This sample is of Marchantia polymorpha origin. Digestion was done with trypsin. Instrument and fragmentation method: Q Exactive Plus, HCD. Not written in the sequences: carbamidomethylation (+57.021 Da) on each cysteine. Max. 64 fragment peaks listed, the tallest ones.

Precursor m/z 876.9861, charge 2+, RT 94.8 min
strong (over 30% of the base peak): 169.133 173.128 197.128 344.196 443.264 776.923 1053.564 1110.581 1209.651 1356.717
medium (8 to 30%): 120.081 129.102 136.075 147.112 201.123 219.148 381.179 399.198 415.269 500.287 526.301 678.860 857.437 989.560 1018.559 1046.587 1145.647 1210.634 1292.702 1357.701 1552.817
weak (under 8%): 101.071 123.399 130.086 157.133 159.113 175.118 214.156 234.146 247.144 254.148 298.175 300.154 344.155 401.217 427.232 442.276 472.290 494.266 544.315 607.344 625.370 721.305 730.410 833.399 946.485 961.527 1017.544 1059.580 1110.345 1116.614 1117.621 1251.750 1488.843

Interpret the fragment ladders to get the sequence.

The precursor has m/z 876.9861 and charge 2+, which gives a neutral mass of 1751.958 Da.

y-ion ladder, read starting at the C-terminus, from H2O plus a proton (19.018):
y1 147.112: +128.094 = K
y2 234.146: +87.034 = S
y3 381.179: +147.033 = M(+15.99)
y4 494.266: +113.087 = L/I
y5 607.344: +113.078 = L/I
y7 857.437: +250.093 = a gap consistent with S + Y
y9 1053.564: +196.127 = a gap consistent with P + V
y10 1110.581: +57.017 = G
y11 1209.651: +99.070 = V
y12 1356.717: +147.066 = F
Step from the last y ion to MH+: 396.25 = residues left unassigned

b ladder as read from the N-terminus, with a proton (1.007) as the base:
b2 201.123: +200.116 = a gap consistent with L/I + S, or T + V
b3 298.175: +97.052 = P
b5 544.315: +246.140 = a gap consistent with F + V

From b 298.175, y 1356.717 and the neutral mass: 99.08 = V

That gives <gap 200.116>PVFVG<gap 196.127><gap 250.093>LLM(ox)SK; these steps do not settle the rest. L stands for leucine or isoleucine, which have the same mass.

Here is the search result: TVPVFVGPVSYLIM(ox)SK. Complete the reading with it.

The gap of 200.116 is TV, calculated 200.116.
The gap of 196.127 is PV, calculated 196.121.
The gap of 250.093 is SY, calculated 250.095.
Total: 1751.953 Da calculated, 1751.958 Da from the precursor.

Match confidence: confident
Matched peaks: y10 1110.58; int PVF 344.20; int VP 197.13; int VP-CO 169.13; y14(2+) 776.92; y9 1053.56; y11 1209.65; y12 1356.72; a2 173.13; int VPVF 443.26; y10-CH4SO 1046.59; imm F 120.08; b2 201.12; int PVFVG 500.29; b5-H2O 526.30; y7 857.44; imm Y 136.08; y12(2+) 678.86; y3 381.18; y9-CH4SO 989.56; y14 1552.82; y1-H2O 129.10; y11-CH4SO 1145.65; y1 147.11; int VF-CO 219.15; y4 494.27; b3 298.18; int VGP 254.15; b6-H2O 625.37; b5 544.32; y5 607.34; int FVGP 401.22; int VF 247.14; y2 234.15; y14-CH4SO 1488.84; y1-NH3 130.09